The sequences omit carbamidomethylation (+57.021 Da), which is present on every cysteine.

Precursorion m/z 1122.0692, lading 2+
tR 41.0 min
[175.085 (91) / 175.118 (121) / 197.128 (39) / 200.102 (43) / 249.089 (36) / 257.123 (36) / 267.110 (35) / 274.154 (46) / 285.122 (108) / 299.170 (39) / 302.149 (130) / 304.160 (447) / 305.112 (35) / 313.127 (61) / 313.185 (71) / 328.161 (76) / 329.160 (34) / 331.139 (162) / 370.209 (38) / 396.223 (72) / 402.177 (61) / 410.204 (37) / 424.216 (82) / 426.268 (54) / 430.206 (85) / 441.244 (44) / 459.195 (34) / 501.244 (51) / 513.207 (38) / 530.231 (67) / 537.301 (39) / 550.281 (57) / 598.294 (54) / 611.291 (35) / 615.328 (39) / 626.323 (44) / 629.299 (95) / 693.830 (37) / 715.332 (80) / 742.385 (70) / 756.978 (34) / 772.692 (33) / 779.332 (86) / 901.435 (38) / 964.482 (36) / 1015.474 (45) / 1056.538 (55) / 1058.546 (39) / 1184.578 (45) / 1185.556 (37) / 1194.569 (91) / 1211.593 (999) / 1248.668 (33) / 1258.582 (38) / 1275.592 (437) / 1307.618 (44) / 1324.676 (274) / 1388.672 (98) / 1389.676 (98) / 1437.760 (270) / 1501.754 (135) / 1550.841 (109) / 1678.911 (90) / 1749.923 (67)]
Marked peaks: [(175.118, "y1 +R"), (304.160, "y2 +E"), (779.332, "y7"), (1275.592, "y12"), (1388.672, "y13 +L"), (1501.754, "y14 +L"), (302.149, "b2 +VW(ox)"), (430.206, "b3 +Q"), (501.244, "b4 +A"), (629.299, "b6 +GA"), (742.385, "b7 +I"), (715.332, "y7-CH4SO"), (901.435, "y9-CH4SO"), (1015.474, "y10-CH4SO"), (1211.593, "y12-CH4SO"), (1324.676, "y13-CH4SO"), (1437.760, "y14-CH4SO"), (1550.841, "y15-CH4SO"), (1678.911, "y17-CH4SO"), (611.291, "b6-H2O"), (1749.923, "b17-H2O"), (274.154, "a2"), (200.102, "int(AGA)"), (257.123, "int(QAG)"), (313.185, "int(AGAI)"), (328.161, "int(QAGA)"), (402.177, "int(W(ox)QA)"), (459.195, "int(W(ox)QAG)"), (1389.676, "y13 isotope")]
ID: VW(ox)QAGAILLPVNSVGVM(ox)GDER, probability 0.75

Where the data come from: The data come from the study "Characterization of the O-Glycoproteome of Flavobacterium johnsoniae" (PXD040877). The sample was prepared from Flavobacterium johnsoniae UW101. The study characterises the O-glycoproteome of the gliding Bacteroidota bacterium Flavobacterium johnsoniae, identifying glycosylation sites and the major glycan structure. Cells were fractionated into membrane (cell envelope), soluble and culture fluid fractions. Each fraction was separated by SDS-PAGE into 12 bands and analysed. Sample conditions: strain: UW101; material: soluble fraction; extract: SDS-PAGE gel bands, trypsin digest. Proteins were cut into peptides with trypsin. MS/MS acquired on Orbitrap Fusion Lumos.